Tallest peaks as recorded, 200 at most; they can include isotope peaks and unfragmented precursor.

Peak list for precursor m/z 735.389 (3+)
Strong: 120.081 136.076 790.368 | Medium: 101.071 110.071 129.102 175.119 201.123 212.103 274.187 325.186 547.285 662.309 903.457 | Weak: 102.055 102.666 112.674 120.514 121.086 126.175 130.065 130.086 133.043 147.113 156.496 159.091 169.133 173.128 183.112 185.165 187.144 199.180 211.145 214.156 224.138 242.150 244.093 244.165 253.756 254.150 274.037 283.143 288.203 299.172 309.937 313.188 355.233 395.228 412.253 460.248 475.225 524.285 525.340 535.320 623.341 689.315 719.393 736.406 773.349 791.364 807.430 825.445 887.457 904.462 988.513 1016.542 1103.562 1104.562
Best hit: QLIGIQDGYLSLLQDSGEVR
P(correct): 0.99
Theoretical neutral mass: 2203.1485 Da
Cleavages seen: 15 of 19
Source protein: Eukaryotic translation initiation factor 5A-1 (EIF5A, P63241)
Position in protein: 90-109
Measured neutral mass: 2203.145 Da
Fragment ions: a1 (101.071), E immonium (102.055), Y immonium (136.076), internal LS-CO (173.128), y1 (175.119), internal LS-H2O (183.112), internal LS (201.123), a2 (214.156), b2-H2O (224.138), b2 (242.150), internal QD (244.093), y2 (274.187), internal GIQ (299.172), b3 (355.233), b4-NH3 (395.228), b4 (412.253), y4 (460.248), b5 (525.340), y5 (547.285), y6 (662.309), y7-NH3 (773.349), y7 (790.368), b8-H2O (807.430), b8 (825.445), y8 (903.457), y8 iso1 (904.462), b9 (988.513), y9 (1016.542), y10 (1103.562)

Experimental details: Organism of origin: Homo sapiens. The method of fragmentation was HCD.